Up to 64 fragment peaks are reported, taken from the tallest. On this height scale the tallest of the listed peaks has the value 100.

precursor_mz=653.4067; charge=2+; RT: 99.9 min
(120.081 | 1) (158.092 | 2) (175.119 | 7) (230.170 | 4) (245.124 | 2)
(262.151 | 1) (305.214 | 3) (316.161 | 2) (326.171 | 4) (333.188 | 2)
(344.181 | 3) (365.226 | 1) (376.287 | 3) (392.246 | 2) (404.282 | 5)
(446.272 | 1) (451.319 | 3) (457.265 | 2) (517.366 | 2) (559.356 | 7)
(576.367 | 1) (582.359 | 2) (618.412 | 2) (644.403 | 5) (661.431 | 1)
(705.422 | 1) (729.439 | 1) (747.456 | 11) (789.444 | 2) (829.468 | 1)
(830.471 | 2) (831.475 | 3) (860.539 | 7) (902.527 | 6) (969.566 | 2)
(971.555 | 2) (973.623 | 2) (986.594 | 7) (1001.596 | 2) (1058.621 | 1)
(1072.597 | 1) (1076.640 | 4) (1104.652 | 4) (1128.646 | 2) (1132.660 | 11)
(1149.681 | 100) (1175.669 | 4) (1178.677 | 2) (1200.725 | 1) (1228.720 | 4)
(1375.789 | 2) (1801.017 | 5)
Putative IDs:
* (+304.21)-VLTEIIASR, probability 99%
Mods: a TMTpro tag on the N-terminus
Elemental formula: C52[13C]7H105N13[15N]2O17
Error: +0.0 ppm
Matched intensity: 32%
Bond coverage: 8 of 8
Protein: Annexin A5 (Anxa5, P48036)
Protein positions: 107-115
Order not fixed by the main ion series: none
Ion assignments: 158.09 (y1-NH3+) | 175.12 (y1+) | 245.12 (y2-NH3+) | 262.15 (y2+) | 305.21 (whole tag) | 316.16 (y3-NH3+) | 326.17 (LTE-H2O internal) | 333.19 (y3+) | 344.18 (LTE internal) | 376.29 (a1+) | 404.28 (b1+) | 446.27 (y4+) | 457.27 (LTEI internal) | 517.37 (b2+) | 559.36 (y5+) | 618.41 (b3+) | 644.40 (p-H2O++) | 729.44 (b4-H2O+) | 747.46 (b4+) | 789.44 (y7+) | 860.54 (b5+) | 902.53 (y8+) | 973.62 (b6+)

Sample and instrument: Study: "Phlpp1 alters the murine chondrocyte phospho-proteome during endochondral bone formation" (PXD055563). The sample comes from Mus musculus. Sample conditions: material: chondrocytes; extract: total protein (unenriched); fraction: 02. The enzyme used for digestion was trypsin. The experiment used Orbitrap Fusion Lumos as its mass spectrometer.